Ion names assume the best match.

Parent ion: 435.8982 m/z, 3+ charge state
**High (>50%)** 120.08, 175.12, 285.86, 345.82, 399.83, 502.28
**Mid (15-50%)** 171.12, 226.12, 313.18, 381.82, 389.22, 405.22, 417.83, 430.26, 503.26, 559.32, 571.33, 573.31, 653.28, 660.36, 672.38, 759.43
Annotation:
  405.22 y3
  573.31 y5
  672.38 y6
  389.22 b4
  120.08 immonium F
Interpretation: AGLFSSAVAPTER (prob. 0.90)
PTMs: none
Chemical formula: C57H92N16O19
Mass error: +0.2 ppm
Explained intensity: 21%
Bonds covered: 4 of 12
Protein match: Probable 2-methylisocitrate lyase 2 (prpB2, Q8NSL2)
Residues: 2-14
Neutral mass: 1304.673 Da
Residues the ladder does not order: A1-F4, S5-A7, A9-P10, T11-R13

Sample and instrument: Species: Corynebacterium glutamicum ATCC 13032. Sample conditions: strain: ATCC 13032; genotype: wild type; material: cells; medium: glucose minimal medium; time: late exponential phase; treatment: regular iron; dose: 36 µM iron. The proteins had been digested by trypsin. Instrument used: TripleTOF 6600.